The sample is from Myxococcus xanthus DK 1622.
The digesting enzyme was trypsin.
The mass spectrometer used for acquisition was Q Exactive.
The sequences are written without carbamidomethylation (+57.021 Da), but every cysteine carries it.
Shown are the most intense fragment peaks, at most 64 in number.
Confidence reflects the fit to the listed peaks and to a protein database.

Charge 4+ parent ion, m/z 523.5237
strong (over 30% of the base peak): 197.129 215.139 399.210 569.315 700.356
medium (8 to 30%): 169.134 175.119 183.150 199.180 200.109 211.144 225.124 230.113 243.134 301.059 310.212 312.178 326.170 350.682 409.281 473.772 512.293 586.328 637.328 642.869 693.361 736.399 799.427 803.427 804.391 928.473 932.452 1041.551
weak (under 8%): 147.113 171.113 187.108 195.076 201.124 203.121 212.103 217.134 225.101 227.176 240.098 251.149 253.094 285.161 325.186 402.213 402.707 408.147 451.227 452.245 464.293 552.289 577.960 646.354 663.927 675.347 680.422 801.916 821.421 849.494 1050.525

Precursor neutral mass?
M = (m/z − 1.00728) × 4 = 2090.066 Da.

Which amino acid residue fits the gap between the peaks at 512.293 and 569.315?
Delta = 57.022; match: glycine (G) (residue mass 57.021).

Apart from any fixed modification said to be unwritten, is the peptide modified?
Nope.

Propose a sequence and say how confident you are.
  ELTQQAEHLLEVMGLSHR, 99%

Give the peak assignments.
ion	m/z
int(GL)	171.113
y1	175.119
int(LL-CO)	199.180
y3^2	200.109
int(LS)	201.124
int(TQ-H2O)	212.103
a2	215.139
b2-H2O	225.124
int(LL)	227.176
int(TQ)	230.113
b2	243.134
int(HL)	251.149
y5^2	285.161
y2	312.178
b3-H2O	326.170
y6^2	350.682
y3	399.210
int(AEHL)	451.227
y4	512.293
y5-NH3	552.289
y5	569.315
y11^2	646.354
y6	700.356
y7	799.427
y8	928.473
y9	1041.551
b9	1050.525